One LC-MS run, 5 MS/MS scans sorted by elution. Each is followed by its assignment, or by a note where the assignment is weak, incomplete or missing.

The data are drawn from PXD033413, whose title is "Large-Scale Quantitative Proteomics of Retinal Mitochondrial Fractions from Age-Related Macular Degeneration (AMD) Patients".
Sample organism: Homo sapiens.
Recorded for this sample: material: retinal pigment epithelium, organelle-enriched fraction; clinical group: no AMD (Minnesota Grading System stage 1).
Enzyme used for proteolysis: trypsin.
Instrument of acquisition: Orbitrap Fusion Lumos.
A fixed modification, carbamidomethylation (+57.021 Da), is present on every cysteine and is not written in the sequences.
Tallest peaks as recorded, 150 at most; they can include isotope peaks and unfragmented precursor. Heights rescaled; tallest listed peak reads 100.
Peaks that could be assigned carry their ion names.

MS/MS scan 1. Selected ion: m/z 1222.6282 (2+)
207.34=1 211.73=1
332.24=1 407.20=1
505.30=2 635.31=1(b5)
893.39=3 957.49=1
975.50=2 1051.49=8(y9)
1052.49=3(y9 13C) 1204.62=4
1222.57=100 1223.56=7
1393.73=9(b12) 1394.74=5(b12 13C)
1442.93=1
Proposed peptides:
#1 VQPFYAALKEFVDLMNSKESK: 60%
#2 other: 40%

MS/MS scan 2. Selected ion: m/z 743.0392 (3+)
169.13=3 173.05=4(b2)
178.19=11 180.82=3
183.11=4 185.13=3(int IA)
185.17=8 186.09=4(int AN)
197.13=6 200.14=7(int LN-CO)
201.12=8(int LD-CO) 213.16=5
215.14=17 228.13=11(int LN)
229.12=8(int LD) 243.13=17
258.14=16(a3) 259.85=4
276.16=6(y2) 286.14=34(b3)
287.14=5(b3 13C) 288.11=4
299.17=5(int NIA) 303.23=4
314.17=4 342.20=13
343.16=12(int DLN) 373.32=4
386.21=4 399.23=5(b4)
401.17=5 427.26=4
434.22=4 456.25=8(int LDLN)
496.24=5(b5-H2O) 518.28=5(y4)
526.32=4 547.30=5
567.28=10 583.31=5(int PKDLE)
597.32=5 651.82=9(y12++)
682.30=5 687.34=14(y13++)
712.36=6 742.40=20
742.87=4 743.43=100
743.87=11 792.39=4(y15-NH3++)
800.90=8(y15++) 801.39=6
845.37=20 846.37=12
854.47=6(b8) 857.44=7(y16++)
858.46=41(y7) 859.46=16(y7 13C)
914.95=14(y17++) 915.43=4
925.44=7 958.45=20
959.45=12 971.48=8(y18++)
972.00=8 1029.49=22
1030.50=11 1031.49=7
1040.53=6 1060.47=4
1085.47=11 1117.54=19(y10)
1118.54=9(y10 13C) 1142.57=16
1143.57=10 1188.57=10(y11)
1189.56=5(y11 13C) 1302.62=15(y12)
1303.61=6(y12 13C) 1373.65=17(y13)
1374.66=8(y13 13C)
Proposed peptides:
#1 DGLLDLNIANAGSDPKDLEEK: 99%
Precursor mass error: -2.6 ppm; Explained intensity: 44%; Protein match: Cyclic nucleotide-gated channel alpha-1 (CNGA1, P29973)
Probably mixed in: ELVLALYDYQEK, charge 2, m/z 742.39; its peaks: b2 243.13, b3 342.20, y4 567.28, y5 682.30, y6 845.37, y7 958.45, y8 1029.49, y9 1142.57

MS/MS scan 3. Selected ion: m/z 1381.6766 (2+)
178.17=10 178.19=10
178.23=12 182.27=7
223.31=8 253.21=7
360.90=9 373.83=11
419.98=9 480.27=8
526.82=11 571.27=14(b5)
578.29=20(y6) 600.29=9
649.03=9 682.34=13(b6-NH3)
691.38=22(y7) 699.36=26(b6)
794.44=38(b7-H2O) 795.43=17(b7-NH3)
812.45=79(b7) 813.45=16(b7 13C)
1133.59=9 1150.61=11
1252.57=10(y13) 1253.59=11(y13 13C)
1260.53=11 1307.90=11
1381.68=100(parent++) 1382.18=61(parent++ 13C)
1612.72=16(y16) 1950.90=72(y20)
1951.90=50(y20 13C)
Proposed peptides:
#1 VLEDNKLPGAICSLTCGGADIGTAMAK: 90%
Precursor mass error: -2.3 ppm; Explained intensity: 78%; Protein match: Alpha-aminoadipic semialdehyde dehydrogenase (ALDH7A1, P49419)

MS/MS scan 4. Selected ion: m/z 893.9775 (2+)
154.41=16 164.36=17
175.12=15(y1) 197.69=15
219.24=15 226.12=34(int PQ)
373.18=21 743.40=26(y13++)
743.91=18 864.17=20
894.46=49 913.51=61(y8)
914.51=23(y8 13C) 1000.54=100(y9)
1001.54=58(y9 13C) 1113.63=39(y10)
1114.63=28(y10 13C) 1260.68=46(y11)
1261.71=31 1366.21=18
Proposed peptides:
#1 LGMPQFLSPEAQSLLR: 90%
Precursor mass error: -2.4 ppm; Explained intensity: 66%; Protein match: Ribosomal protein S6 kinase alpha-3 (RPS6KA3, P51812)

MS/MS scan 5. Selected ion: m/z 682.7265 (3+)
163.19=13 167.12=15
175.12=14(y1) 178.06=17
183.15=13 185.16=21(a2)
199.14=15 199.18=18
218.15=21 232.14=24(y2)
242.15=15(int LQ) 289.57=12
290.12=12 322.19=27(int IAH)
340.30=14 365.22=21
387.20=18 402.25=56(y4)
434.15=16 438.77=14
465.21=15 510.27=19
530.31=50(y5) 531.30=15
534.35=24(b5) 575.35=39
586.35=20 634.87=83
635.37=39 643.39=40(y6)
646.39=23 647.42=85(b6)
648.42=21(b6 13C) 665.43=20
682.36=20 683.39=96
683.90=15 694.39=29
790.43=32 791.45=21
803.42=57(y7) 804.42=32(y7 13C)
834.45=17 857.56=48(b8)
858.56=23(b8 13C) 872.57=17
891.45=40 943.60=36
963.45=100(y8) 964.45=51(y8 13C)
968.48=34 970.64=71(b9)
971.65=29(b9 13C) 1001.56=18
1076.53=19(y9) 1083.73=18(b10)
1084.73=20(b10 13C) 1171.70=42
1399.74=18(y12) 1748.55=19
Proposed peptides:
#1 VIIAHLPLLICCLQGLGR: 99%
Precursor mass error: -3.2 ppm; Explained intensity: 48%; Protein match: Phosphatidylinositol 4-kinase alpha (PI4KA, P42356)